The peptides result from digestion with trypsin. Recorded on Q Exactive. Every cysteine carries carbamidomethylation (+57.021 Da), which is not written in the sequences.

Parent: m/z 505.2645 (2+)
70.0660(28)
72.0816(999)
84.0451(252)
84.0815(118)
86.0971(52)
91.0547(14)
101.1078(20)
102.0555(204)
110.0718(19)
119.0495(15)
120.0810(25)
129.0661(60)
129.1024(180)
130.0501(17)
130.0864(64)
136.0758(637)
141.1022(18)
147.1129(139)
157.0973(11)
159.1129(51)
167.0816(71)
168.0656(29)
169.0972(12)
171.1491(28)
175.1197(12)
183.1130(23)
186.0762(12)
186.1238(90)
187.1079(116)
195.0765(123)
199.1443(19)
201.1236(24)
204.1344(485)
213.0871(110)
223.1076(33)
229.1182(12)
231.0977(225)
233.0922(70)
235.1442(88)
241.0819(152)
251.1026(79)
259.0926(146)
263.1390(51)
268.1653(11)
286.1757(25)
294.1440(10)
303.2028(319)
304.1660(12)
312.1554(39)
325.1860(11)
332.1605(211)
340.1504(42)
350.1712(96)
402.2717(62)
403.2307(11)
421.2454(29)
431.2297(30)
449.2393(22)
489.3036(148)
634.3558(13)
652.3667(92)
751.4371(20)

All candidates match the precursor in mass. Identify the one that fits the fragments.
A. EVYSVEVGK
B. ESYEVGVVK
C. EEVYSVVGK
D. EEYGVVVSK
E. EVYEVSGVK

Option C: EEVYSVVGK. Ion matches (b and y): 4 for A, 2 for B, 8 for C, 3 for D and 4 for E.

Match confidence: almost certain
Explained peaks: y1 = 147.1129; y2 = 204.1344; y3 = 303.2028; y4 = 402.2717; y5 = 489.3036; y6 = 652.3667; y7 = 751.4371; b2 = 259.0926; y1-H2O = 129.1024; y1-NH3 = 130.0864; y2-H2O = 186.1238; y2-NH3 = 187.1079; y3-NH3 = 286.1757; y6-H2O = 634.3558; b2-H2O = 241.0819; b3-H2O = 340.1504; a1 = 102.0555; a2 = 231.0977; int VG = 157.0973; int VV-CO = 171.1491; int VV = 199.1443; int EV-CO = 201.1236; int YS-CO = 223.1076; int EV = 229.1182; int YS-H2O = 233.0922; int VY-CO = 235.1442; int YS = 251.1026; int VY = 263.1390; int VYS-H2O = 332.1605; int VYS = 350.1712; int VYSV = 449.2393; imm. V = 72.0816; imm. E-H2O = 84.0451; imm. K-NH3 = 84.0815; imm. K = 101.1078; imm. Y = 136.0758